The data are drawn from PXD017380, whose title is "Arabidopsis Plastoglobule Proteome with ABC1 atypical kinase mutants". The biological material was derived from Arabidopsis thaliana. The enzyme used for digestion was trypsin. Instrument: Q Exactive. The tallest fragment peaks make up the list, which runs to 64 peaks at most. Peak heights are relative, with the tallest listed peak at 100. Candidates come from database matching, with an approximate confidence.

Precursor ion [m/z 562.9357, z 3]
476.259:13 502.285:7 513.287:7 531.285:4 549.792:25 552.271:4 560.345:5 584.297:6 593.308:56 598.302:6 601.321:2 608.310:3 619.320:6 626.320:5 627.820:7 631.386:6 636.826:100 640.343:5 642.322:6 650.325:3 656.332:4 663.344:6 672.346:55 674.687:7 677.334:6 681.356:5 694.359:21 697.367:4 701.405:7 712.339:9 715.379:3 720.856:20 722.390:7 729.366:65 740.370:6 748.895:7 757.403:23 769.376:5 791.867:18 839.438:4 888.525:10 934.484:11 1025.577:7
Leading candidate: DNNASSFTRPTSSFR
ID confidence: almost certain
PTMs: none | Molecular formula: C70H107N23O26 | Theoretical neutral mass: 1685.7758 Da | Mass error: +5.6 ppm | Share of listed intensity explained: 68% | Backbone bonds with an ion: 7 of 14 | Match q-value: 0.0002 | Precursor neutral mass: 1685.785 Da
Marked peaks:
476.259 13 y8(2+)
502.285 7 int FTRP
513.287 7 ?
531.285 4 ?
549.792 25 y9(2+)
552.271 4 ?
560.345 5 ?
584.297 6 y10-H2O(2+)
593.308 56 y10(2+)
598.302 6 ?
601.321 2 ?
608.310 3 ?
619.320 6 ?
626.320 5 ?
627.820 7 y11-H2O(2+)
631.386 6 ?
636.826 100 y11(2+)
640.343 5 ?
642.322 6 ?
650.325 3 ?
656.332 4 ?
663.344 6 y12-H2O(2+)
672.346 55 y12(2+)
674.687 7 ?
677.334 6 y6-NH3
681.356 5 ?
694.359 21 y6
697.367 4 ?
701.405 7 ?
712.339 9 ?
715.379 3 ?
720.856 20 y13-NH3(2+)
722.390 7 ?
729.366 65 y13(2+)
740.370 6 ?
748.895 7 ?
757.403 23 ?
769.376 5 ?
791.867 18 ?
839.438 4 ?
888.525 10 ?
934.484 11 y8-NH3
1025.577 7 ?